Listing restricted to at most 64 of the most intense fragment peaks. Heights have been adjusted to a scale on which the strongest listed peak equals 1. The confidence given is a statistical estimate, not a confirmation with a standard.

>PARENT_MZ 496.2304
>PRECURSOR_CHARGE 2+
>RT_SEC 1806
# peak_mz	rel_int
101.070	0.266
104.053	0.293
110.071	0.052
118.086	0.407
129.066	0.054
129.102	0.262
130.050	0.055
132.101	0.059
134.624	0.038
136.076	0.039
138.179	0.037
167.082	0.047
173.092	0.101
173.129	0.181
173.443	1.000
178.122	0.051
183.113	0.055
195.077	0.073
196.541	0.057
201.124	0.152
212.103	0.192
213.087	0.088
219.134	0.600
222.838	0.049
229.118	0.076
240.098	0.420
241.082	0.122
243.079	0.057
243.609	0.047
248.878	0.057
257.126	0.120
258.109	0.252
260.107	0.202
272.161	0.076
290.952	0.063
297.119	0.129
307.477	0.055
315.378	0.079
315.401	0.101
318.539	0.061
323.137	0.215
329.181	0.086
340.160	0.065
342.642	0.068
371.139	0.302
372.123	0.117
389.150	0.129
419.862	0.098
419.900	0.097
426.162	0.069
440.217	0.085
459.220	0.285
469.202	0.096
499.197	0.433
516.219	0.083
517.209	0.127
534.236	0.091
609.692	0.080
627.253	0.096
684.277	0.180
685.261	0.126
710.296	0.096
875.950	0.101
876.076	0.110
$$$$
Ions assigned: 101.07: a_1, 104.05: imm M, 118.09: y_1, 129.07: internal GA, 173.09: internal AT, 201.12: y_2-H2O, 219.13: y_2, 240.10: b_2-H2O, 241.08: b_2-NH3, 257.13: internal QQ, 258.11: b_2, 260.11: internal MQ, 272.16: y_3-H2O, 329.18: y_4-H2O, 371.14: b_3-H2O, 372.12: b_3-NH3, 389.15: b_3, 499.20: b_4-H2O, 517.21: b_4, 627.25: b_5-H2O, 684.28: b_6-H2O, 685.26: b_6-NH3
Best hit: QEMQQGATV, firm
Modifications: none; Formula: C39H66N12O16S; Error: +2.2 ppm; Precursor neutral mass: 990.446 Da; Residues whose order the peaks leave open: Q1-E2, Q5-A7

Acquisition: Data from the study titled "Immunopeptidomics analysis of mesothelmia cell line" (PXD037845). The material is from Homo sapiens. No enzymatic digestion preceded the measurement of these peptides. Mass spectrometer used: Orbitrap Fusion.